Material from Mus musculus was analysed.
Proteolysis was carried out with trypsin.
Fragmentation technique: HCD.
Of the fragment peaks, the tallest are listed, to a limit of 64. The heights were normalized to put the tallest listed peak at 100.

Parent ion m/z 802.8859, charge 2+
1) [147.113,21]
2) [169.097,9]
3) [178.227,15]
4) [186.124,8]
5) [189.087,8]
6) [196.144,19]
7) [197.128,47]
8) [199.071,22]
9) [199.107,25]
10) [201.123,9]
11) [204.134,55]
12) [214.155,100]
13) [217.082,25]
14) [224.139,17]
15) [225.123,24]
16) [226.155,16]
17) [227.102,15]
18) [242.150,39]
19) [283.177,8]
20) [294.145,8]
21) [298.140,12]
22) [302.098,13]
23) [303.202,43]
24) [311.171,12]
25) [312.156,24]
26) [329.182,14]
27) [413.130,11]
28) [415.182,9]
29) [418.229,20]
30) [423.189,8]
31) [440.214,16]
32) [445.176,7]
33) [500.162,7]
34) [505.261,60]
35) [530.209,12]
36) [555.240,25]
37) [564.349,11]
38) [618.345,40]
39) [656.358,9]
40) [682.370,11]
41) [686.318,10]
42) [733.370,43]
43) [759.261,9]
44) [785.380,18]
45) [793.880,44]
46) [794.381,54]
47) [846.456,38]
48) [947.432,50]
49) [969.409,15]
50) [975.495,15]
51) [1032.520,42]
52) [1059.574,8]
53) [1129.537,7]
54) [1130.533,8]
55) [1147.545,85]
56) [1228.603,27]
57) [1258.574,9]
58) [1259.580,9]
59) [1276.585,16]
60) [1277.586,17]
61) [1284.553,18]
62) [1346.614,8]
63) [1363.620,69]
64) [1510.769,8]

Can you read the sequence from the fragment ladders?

The precursor, m/z 802.8859 with charge state 2+, has neutral mass 1603.757 Da.

y series | from C-terminus | start H2O + H+ (19.018):
y1 147.113: +128.095 = K
y2 204.134: +57.021 = G
y3 303.202: +99.068 = V
y4 418.229: +115.027 = D
y5 505.261: +87.032 = S
y6 618.345: +113.084 = L/I
y7 733.370: +115.025 = D
y8 846.456: +113.086 = L/I
y9 975.495: +129.039 = E
y10 1032.520: +57.025 = G
y11 1147.545: +115.025 = possibly D
y12 1276.585: +129.040 = E
y13 1363.620: +87.035 = S
The gap from the last y ion to the whole peptide (MH+) is 241.14, which corresponds to possibly L/I + Q

b series (read from the N-terminus; start 1.007, a proton):
b2 242.150: +241.143 = possibly L/I + Q
b3 329.182: +87.032 = S

These singly charged ions give only part of the sequence: <gap 241.143>SE<gap 115.025>GELDLSDVGK. Leu and Ile weigh the same, so both are written L.

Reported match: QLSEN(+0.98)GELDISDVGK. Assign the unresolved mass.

241.143 = QL (calculated 241.143)
115.025 = N(+0.98) (calculated 115.027)
Whole peptide: calculated 1603.758 Da, measured 1603.757.

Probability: 0.99
Annotation:
214.16: a2
1147.55: y11
1363.62: y13
505.26: y5
204.13: y2
794.38: precursor-H2O²⁺ M+1
793.88: precursor-H2O²⁺
733.37: y7
303.20: y3
1032.52: y10
618.35: y6
242.15: b2
846.46: y8
555.24: b5-H2O
217.08: internal-SE
312.16: b3-NH3
225.12: b2-NH3
199.07: internal-SE-H2O
147.11: y1
418.23: y4
1284.55: b12-H2O
224.14: b2-H2O
1277.59: y12 M+1
1276.59: y12
440.21: b4-H2O
975.50: y9
969.41: b9-H2O
329.18: b3
302.10: internal-EN(+0.98)G
311.17: b3-H2O
415.18: internal-N(+0.98)GEL
201.12: internal-LS
1259.58: y12-H2O M+1
1258.57: y12-H2O
186.12: y2-H2O
189.09: internal-SE-CO
1130.53: y11-H2O M+1
1129.54: y11-H2O